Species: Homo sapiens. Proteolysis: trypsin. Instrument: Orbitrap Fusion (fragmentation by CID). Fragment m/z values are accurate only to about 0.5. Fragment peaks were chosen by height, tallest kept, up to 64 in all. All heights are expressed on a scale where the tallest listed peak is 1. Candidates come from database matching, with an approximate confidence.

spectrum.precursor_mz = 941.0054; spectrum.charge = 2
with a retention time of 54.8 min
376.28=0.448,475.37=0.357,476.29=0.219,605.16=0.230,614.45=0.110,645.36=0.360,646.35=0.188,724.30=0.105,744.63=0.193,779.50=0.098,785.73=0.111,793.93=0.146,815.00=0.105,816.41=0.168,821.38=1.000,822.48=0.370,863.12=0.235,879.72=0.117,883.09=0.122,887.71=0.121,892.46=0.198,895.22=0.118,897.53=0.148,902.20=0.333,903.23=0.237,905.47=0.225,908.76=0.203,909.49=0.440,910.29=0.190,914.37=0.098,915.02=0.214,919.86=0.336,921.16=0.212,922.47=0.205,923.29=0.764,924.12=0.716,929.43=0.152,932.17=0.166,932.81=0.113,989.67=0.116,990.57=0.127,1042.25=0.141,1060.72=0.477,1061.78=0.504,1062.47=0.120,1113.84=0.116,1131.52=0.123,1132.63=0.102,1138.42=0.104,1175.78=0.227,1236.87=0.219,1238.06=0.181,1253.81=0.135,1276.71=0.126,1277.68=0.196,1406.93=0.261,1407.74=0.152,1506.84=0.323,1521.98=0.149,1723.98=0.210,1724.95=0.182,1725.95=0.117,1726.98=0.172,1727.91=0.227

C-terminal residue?
K, lysine.

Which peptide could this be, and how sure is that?
[TMT6plex]-MDETDASSAVK[Acetyl]VK[TMT6plex], probability 99%

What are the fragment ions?
y1 = 376.28 | y2 = 475.37 | b3 = 605.16 | y3 = 645.36 | y3 isotope = 646.35 | y4 = 744.63 | b5 = 821.38 | b5 isotope = 822.48 | b6 = 892.46 | p-H2O 2+ = 932.17 | y7 = 989.67 | y8 = 1060.72 | y9 = 1175.78 | y10 = 1276.71